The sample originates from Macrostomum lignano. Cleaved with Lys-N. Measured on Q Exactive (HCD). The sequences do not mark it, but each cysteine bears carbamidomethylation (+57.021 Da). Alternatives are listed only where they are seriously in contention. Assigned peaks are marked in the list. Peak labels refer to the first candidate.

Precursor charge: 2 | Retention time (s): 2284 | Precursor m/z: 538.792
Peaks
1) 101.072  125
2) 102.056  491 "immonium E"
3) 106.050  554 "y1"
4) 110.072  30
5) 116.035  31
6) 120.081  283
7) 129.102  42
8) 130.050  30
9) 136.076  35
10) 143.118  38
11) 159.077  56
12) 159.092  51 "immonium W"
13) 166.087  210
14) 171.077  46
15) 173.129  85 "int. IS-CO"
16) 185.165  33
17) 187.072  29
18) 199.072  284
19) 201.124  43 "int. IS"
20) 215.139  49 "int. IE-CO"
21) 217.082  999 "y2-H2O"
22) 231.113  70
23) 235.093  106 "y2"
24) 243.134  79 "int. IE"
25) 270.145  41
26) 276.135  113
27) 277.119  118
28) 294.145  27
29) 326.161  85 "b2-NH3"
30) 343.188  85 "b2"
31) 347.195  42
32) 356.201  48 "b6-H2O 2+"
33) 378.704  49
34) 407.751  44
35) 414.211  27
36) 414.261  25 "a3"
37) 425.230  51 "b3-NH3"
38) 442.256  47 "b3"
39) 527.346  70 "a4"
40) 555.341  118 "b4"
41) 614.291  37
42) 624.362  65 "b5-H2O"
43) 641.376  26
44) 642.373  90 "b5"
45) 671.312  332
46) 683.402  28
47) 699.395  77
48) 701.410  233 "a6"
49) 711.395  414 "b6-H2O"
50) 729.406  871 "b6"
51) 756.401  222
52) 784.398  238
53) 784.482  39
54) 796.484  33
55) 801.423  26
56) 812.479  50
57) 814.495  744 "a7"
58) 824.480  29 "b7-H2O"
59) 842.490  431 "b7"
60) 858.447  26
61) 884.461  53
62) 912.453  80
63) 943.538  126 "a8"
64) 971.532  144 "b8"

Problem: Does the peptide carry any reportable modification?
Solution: None to report.

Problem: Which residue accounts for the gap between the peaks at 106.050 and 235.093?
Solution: A gap of 129.043 fits glutamate (E), residue mass 129.043.

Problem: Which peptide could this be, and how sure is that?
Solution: WRVISSIES, probability 99%

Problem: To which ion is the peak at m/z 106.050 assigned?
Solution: The ion observed at m/z 106.050 is y1. It represents the last residue (S), charge 1+.